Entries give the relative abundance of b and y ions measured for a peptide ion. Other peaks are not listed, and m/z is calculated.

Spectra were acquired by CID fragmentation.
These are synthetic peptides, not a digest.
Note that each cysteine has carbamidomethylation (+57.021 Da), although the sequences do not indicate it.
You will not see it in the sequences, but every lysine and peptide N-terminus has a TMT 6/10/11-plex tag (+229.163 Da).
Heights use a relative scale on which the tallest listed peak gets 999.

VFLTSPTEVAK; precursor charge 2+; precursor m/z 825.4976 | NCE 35
329.2386	340	b1
376.2757	529	y1
447.3128	260	y2
476.3070	559	b2
531.3057	20	y8²⁺
546.3813	480	y3
587.8477	60	y9²⁺
589.3911	619	b3
661.3819	80	y10²⁺
675.4238	90	y4
690.4388	649	b4
776.4716	380	y5
777.4708	629	b5
873.5243	999	y6
874.5236	270	b6
960.5563	589	y7
975.5712	50	b7
1061.6040	699	y8
1104.6139	280	b8
1174.6881	519	y9
1203.6823	200	b9
1274.7194	320	b10
1321.7565	779	y10

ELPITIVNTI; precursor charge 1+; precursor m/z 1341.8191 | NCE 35
472.2969	250	b2
569.3496	80	b3
660.3926	50	y6
682.4337	300	b4
773.4767	30	y7
783.4814	490	b5
870.5295	110	y8
896.5654	689	b6
983.6136	90	y9
995.6339	999	b7
1109.6768	569	b8
1210.7245	430	b9

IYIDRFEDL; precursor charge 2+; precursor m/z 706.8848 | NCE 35
343.2543	80	b1
445.7685	90	b5²⁺
506.3176	60	b2
519.3027	30	b6²⁺
583.8240	250	b7²⁺
619.4017	50	b3
641.3375	999	b8²⁺
679.3409	210	y5
734.4286	260	b4
794.3679	20	y6
907.4520	30	y7
1070.5153	140	y8

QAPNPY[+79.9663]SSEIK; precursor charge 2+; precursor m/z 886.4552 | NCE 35
358.2288	390	b1
376.2757	330	y1
429.2659	569	b2
489.3598	150	y2
526.3187	30	b3
566.7781	60	y7²⁺
618.4024	60	y3
640.3616	949	b4
672.3259	30	y9²⁺
705.4344	60	y4
707.8445	30	y10²⁺
737.4144	20	b5
792.4664	90	y5
980.4440	70	b6
1035.4961	80	y6
1067.4761	10	b7
1132.5488	999	y7
1246.5918	170	y8
1283.5507	120	b9
1343.6445	739	y9
1396.6348	230	b10
1414.6816	230	y10

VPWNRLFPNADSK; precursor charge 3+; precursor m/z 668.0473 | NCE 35
329.2386	140	b1
376.2757	10	y1
430.7374	20	y6²⁺
441.7610	30	b5²⁺
463.3078	210	y2
498.3030	10	b6²⁺
571.8372	20	b7²⁺
578.3347	30	y3
612.3707	10	b3
649.3718	50	y4
677.3851	10	b9²⁺
763.4147	20	y5
770.4171	230	b11²⁺
788.9253	20	y11²⁺
813.9331	20	b12²⁺
837.4517	999	y12²⁺
860.4675	100	y6
1007.5359	20	y7
1120.6200	10	y8
1142.6672	10	b7

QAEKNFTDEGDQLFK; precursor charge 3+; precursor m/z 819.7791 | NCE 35
358.2288	30	b1
376.2757	140	y1
429.2659	40	b2
458.2868	40	b4²⁺
515.3083	70	b5²⁺
523.3442	210	y2
558.3085	70	b3
588.8425	80	b6²⁺
590.8060	20	y8²⁺
636.4282	100	y3
639.3663	90	b7²⁺
641.3298	10	y9²⁺
696.8798	999	b8²⁺
714.8641	120	y10²⁺
761.4011	230	b9²⁺
764.4868	350	y4
771.8855	20	y11²⁺
789.9119	160	b10²⁺
847.4253	789	b11²⁺
879.5137	50	y5
911.4546	130	b12²⁺
936.5352	130	y6
950.5145	140	y12²⁺
967.9966	190	b13²⁺
1015.0358	40	y13²⁺
1029.6094	40	b5
1041.5309	100	b14²⁺
1050.5543	30	y14²⁺
1065.5778	230	y7
1176.6777	10	b6
1180.6047	40	y8
1281.6525	40	y9
1392.7523	40	b8
1428.7208	20	y10
1693.8434	30	b11

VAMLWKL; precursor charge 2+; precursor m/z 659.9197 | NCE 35
329.2386	300	b1
400.2757	280	b2
489.3598	250	y2
531.3162	410	b3
594.3724	999	b6²⁺
644.4003	420	b4
675.4391	440	y3
788.5232	320	y4
830.4796	150	b5
919.5637	380	y5
990.6008	699	y6

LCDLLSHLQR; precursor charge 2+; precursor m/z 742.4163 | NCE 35
303.1775	30	y2
343.2543	130	b1
377.2219	50	y6²⁺
416.2616	30	y3
503.2849	40	b2
534.7891	70	b7²⁺
553.3205	80	y4
571.2928	30	y9²⁺
591.3311	90	b8²⁺
618.3119	979	b3
640.3525	170	y5
655.3604	200	b9²⁺
731.3959	150	b4
753.4366	90	y6
844.4800	220	b5
866.5207	999	y7
931.5120	140	b6
981.5476	110	y8
1068.5709	110	b7
1141.5782	280	y9
1181.6550	100	b8
1309.7136	170	b9

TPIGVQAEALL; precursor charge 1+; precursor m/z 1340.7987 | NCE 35
541.3547	70	b3
598.3762	80	b4
697.4446	170	b5
825.5032	190	b6
896.5403	180	b7
1010.5881	240	y10
1025.5829	509	b8
1096.6200	719	b9
1209.7041	999	b10

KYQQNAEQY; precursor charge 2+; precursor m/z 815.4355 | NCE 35
310.1397	10	y2
503.8079	60	b4²⁺
560.8294	140	b5²⁺
587.4281	80	b1
596.3480	160	b6²⁺
660.8693	460	b7²⁺
724.8986	999	b8²⁺
750.4915	40	b2
752.3210	20	y6
878.5500	60	b3
1006.6086	50	b4
1120.6515	40	b5
1191.6886	50	b6
1320.7312	80	b7

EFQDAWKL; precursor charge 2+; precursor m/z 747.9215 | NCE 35
359.2128	230	b1
431.2552	20	y5²⁺
489.3598	300	y2
506.2812	180	b2
634.3398	450	b3
675.4391	210	y3
682.3741	999	b7²⁺
749.3668	30	b4
820.4039	150	b5
861.5032	160	y5
989.5618	110	y6
1006.4832	140	b6
1136.6301	220	y7